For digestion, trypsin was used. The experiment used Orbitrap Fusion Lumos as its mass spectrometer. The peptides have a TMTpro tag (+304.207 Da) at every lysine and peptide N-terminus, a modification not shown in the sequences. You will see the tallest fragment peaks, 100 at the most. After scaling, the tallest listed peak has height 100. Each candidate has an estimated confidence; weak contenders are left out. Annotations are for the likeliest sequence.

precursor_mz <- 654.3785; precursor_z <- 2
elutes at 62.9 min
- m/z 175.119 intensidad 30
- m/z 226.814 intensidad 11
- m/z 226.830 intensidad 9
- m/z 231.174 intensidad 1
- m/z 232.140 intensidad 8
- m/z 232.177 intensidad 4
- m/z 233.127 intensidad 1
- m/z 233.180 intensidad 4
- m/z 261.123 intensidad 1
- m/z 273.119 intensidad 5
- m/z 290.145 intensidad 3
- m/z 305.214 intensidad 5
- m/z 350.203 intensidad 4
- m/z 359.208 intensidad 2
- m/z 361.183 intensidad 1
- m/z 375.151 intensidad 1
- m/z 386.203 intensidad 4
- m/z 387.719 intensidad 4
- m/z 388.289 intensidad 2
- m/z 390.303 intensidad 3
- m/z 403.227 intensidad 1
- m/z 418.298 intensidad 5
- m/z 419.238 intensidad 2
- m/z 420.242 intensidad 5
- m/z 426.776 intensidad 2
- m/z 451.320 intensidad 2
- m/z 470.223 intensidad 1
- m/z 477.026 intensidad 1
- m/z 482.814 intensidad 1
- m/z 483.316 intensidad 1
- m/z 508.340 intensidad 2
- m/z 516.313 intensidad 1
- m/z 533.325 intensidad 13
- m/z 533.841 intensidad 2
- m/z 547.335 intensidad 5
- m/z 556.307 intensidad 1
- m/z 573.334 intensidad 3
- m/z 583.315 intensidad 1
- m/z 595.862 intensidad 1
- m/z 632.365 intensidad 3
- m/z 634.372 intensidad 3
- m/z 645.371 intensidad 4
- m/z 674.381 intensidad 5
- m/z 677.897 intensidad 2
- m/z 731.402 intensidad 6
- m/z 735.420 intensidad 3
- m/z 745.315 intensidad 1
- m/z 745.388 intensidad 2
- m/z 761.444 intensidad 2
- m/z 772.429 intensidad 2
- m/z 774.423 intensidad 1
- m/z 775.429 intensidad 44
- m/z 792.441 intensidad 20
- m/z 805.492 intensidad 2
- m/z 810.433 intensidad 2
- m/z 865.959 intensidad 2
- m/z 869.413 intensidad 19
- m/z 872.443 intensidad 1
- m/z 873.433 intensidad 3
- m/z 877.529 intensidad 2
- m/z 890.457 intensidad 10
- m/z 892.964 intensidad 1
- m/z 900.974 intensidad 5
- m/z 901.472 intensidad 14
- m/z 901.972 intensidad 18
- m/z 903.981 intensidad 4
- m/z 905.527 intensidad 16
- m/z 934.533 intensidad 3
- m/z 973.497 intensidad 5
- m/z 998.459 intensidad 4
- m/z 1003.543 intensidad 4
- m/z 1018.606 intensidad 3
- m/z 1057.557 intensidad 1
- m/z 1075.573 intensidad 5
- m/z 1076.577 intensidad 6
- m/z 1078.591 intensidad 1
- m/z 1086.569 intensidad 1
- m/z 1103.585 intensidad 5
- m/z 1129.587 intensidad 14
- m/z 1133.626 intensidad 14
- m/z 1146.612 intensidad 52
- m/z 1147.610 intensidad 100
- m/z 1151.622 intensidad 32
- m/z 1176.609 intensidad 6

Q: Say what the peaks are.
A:
y1 +R: 175.119
y2 +D: 290.145
y3 +I: 403.227
y4 +L: 516.313
y5 +G: 573.334
y6 +T: 674.381
y7 +T: 775.429
y8 +D: 890.457
b1 +L: 418.298
b2 +D: 533.325
b3 +T: 634.372
b4 +T: 735.420
b5 +G: 792.441
b6 +L: 905.527
b7 +I: 1018.606
b8 +D: 1133.626
y2-NH3: 273.119
y3-NH3: 386.203
y5-NH3: 556.307
y8-H2O: 872.443
y8-NH3: 873.433
b5-H2O: 774.423
a1: 390.303
a6: 877.529
parent-H2O²⁺: 645.371
internal-DTTG: 375.151
tag ion: 305.214

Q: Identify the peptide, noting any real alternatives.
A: LDTTGLIDR
Estimated probability: 99%

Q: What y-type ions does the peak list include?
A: y1, y2, y3, y4, y5, y6, y7 and y8.

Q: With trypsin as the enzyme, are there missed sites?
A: None were missed.

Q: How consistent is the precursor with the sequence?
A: Calculated m/z: 654.3781; error: +0.6 ppm.